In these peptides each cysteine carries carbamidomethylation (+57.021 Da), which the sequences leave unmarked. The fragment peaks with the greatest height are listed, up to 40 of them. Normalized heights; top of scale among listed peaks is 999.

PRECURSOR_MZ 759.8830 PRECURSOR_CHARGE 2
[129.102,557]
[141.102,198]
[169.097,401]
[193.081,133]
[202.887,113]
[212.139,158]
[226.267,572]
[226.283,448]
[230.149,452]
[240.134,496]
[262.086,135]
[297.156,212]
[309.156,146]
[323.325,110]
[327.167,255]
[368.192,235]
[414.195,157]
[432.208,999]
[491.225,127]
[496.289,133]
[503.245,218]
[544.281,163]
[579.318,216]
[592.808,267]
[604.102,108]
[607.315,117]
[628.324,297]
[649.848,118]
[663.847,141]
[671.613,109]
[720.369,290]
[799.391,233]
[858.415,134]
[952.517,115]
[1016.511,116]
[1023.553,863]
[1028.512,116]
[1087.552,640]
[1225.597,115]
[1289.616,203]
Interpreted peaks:
ion	m/z
y2 +SS	193.081
y5 +PAA	432.208
y6 +A	503.245
y10	799.391
y14	1289.616
b2 +TK	230.149
b4 +NM[Oxidation]	491.225
b6 +TK	720.369
b10	1016.511
b11 +A	1087.552
b11²⁺	544.281
b12²⁺ +P	592.808
b13²⁺ +A	628.324
b14²⁺ +A	663.847
y5-H2O	414.195
b2-H2O	212.139
b3-NH3	327.167
b10-CH4SO	952.517
b11-CH4SO	1023.553
internal AP-CO	141.102
internal AP	169.097
internal AAP	240.134
internal NM[Oxidation]	262.086
internal PGAA	297.156
internal PGAAA	368.192
Suggested sequence: TKNM[Oxidation]TKPGAAAPAASS (0.99)
Modified residues: oxidation on M4 | Monoisotopic mass: 1517.7508 Da | Precursor mass error: +0.4 ppm | Backbone bonds with an ion: 8 of 15 | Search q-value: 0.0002 | Source protein: glutamate--tRNA ligase (CHLRE_11g467547v5, A8JF35) | Taxon: Chlamydomonas reinhardtii | Measured neutral mass: 1517.751 Da | Order taken from the database: T1-K2, N3-M4, T5-K6, P7-A10

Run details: Organisms in this study: Synechocystis sp. PCC 6803 and Chlamydomonas reinhardtii. Sample conditions: extract: co-immunoprecipitation eluate, in-gel trypsin digest. Digestion enzyme: trypsin. Fragmentation by HCD.